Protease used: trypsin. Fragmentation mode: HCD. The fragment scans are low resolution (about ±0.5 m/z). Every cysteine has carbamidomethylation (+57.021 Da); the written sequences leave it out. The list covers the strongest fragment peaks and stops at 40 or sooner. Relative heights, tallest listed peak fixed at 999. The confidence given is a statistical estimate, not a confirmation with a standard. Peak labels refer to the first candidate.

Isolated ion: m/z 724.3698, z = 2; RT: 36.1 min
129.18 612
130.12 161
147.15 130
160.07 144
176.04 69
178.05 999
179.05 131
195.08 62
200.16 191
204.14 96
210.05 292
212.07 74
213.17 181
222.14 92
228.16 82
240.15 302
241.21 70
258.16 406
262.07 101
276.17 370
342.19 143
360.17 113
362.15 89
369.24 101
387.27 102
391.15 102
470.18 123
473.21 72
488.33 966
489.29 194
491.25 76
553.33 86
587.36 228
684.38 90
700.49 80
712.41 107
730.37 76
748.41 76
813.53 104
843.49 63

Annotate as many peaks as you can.
y1 +K = 147.15, y2 +E = 276.17, y3 +D = 391.15, y5 +VP = 587.36, y6 +I = 700.49, y7 +I = 813.53, b2 +EK = 258.16, b3 +E = 387.27, b6 +TM(ox)I = 748.41, y1-18 = 129.18, b2-18 = 240.15, b3-18 = 369.24, b6-18 = 730.37, b7-18 = 843.49, b4-18 or y4-18 = 470.18, y4 or b4 = 488.33

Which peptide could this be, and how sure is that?
- EKETM(ox)IIVPDEK | almost certain

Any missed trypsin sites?
n = 1; after K2.

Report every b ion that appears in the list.
b2, b3 and b6.

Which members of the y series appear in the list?
y1, y2, y3, y5, y6 and y7.